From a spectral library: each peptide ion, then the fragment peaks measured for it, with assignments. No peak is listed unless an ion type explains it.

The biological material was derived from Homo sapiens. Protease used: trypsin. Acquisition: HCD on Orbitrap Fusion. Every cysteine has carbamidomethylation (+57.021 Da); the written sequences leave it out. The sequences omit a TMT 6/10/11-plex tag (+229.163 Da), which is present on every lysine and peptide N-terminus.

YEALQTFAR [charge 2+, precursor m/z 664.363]
120.080 47 imm. F
136.075 18 imm. Y
158.092 18 y1-NH3
175.118 65 y1
229.129 16 y2-NH3
230.169 100 whole tag
246.155 7 y2
365.238 15 a1
376.198 7 y3-NH3
393.231 22 b1
459.246 9 y8-H2O++
477.239 5 y4-NH3
494.275 13 y4
522.274 26 b2
565.319 4 a3
593.310 49 b3
605.300 4 y5-NH3
622.323 5 y5
655.356 4 parent-H2O++
678.402 7 a4
706.395 46 b4
735.415 8 y6
806.452 29 y7
834.454 30 b5
907.505 4 a6
917.480 13 b6-H2O
935.496 40 b6
Conf.: 0.99

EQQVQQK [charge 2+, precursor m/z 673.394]
230.170 100 whole tag
257.124 5 internal-QQ
331.218 20 a1
359.211 38 b1
376.276 36 y1
459.274 8 a2
487.270 39 b2
504.336 26 y2
587.328 14 a3
615.329 54 b3
632.392 34 y3
664.381 5 parent-H2O++
664.879 23 parent-NH3++
686.403 14 a4
714.396 32 b4
731.454 25 y4
814.458 7 a5
842.458 30 b5
859.514 20 y5
970.526 23 b6
987.570 21 y6
Conf.: 0.99

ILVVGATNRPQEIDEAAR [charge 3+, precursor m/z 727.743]
158.092 15 y1-NH3
175.118 70 y1
229.130 10 y2-NH3
230.169 100 whole tag
245.076 9 internal-DE
315.258 29 a1
317.192 22 y3
343.253 43 b1
446.234 56 y4
456.337 32 b2
555.408 31 b3
654.471 12 b4
674.346 12 y6
711.504 17 b5
754.442 7 b12++
764.377 9 y14++
782.541 9 b6
803.389 7 y7
813.915 9 y15++
814.416 12 y15++ iso1
863.444 10 y16++
863.951 12 y16++ iso1
868.502 28 b14++
919.991 29 y17++
933.014 15 b15++
968.536 8 b16++
1004.042 7 b17++
1028.499 44 y9
1281.618 7 y11-NH3
1510.722 6 y14-NH3
Conf.: 0.99